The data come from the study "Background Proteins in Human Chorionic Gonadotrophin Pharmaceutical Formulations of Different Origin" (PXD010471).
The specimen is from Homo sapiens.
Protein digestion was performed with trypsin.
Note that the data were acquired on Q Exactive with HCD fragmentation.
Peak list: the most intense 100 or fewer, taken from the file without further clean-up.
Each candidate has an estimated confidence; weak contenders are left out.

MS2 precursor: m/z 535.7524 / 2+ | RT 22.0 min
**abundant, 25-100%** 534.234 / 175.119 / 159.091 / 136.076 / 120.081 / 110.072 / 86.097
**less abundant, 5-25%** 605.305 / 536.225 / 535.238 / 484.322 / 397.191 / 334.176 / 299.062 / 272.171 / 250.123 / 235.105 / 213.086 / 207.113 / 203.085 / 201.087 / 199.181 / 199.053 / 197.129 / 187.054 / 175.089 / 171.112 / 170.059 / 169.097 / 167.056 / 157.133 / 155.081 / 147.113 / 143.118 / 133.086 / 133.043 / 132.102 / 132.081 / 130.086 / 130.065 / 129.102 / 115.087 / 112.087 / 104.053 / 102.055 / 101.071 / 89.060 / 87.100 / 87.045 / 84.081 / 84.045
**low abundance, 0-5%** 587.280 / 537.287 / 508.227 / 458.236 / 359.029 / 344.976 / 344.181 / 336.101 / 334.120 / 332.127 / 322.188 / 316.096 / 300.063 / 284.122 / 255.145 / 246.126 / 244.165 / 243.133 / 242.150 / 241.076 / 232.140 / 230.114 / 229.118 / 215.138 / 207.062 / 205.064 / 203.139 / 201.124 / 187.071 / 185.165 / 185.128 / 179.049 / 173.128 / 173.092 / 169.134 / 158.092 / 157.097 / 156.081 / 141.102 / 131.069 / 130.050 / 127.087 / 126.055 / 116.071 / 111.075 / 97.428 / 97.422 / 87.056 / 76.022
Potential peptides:
* WSTAVEFCK, high
Formula: C49H71N11O14S | Theoretical neutral mass: 1069.4903 Da | Precursor mass error: -0.0 ppm | Protein's organism: Homo sapiens | Precursor neutral mass: 1069.490 Da | Residues the ladder does not order: W1-E6
Fragment ions:
147.11 y1
250.12 y2
397.19 y3
129.10 y1-H2O
130.09 y1-NH3
508.23 y4-H2O
246.13 a2
84.05 immonium E-H2O
84.08 immonium K-NH3
102.06 immonium E
120.08 immonium F
159.09 immonium W